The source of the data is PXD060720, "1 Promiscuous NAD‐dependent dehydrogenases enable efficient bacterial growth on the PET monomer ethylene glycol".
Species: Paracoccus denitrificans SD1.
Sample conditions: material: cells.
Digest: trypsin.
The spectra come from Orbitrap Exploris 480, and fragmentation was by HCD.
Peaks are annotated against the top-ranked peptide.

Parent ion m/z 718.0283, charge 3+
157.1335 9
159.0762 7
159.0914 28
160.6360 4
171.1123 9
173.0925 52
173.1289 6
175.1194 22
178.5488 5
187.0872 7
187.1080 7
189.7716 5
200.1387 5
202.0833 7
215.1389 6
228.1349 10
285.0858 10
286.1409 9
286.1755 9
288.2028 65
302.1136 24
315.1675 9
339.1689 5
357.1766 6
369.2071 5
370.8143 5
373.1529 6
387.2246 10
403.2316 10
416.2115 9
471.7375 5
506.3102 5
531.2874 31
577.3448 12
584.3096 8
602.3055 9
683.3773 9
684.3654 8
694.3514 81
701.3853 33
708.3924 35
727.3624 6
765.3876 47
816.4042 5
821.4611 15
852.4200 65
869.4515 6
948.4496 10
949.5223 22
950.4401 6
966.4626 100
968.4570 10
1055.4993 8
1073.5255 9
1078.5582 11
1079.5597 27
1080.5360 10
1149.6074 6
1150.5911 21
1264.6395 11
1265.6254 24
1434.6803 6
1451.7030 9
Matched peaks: 159.0762 is internal SA, 159.0914 is imm(W), 173.0925 is b2, 175.1194 is y1, 200.1387 is internal QV-CO, 202.0833 is internal NS, 215.1389 is internal LT, 228.1349 is internal QV, 286.1755 is b3, 288.2028 is y2, 302.1136 is internal WD, 315.1675 is internal SQV, 339.1689 is y5-NH3^2+, 369.2071 is b4-H2O, 373.1529 is internal WDA, 387.2246 is b4, 403.2316 is y3, 416.2115 is internal TSQV, 531.2874 is y4, 584.3096 is b6-H2O, 602.3055 is b6, 683.3773 is b7-H2O, 684.3654 is b7-NH3, 694.3514 is y5, 701.3853 is b7, 765.3876 is y6, 852.4200 is y7, 869.4515 is b8-H2O, 948.4496 is y8-H2O, 966.4626 is y8, 1055.4993 is b10-H2O, 1073.5255 is b10, 1079.5597 is y9, 1150.5911 is y10, 1265.6254 is y11, 1434.6803 is y12-NH3, 1451.7030 is y12
Likeliest peptide: TALTSQVWDALNSAYQDLR
Certainty: secure, 99%
PTMs: none; Calculated mass: 2151.0596 Da; Precursor mass error: +1.6 ppm; Cleavages seen: 16 of 18; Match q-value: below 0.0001; Species: Paracoccus denitrificans; Observed mass: 2151.063 Da; Residues whose order the peaks leave open: T1-A2, S5-Q6
Probably mixed in: AVDAEQLMAALFR (2+, m/z 717.87): 171.1123 is b2, 286.1409 is b3, 357.1766 is b4, 506.3102 is y4, 577.3448 is y5, 727.3624 is b7, 1149.6074 is y10, 1264.6395 is y11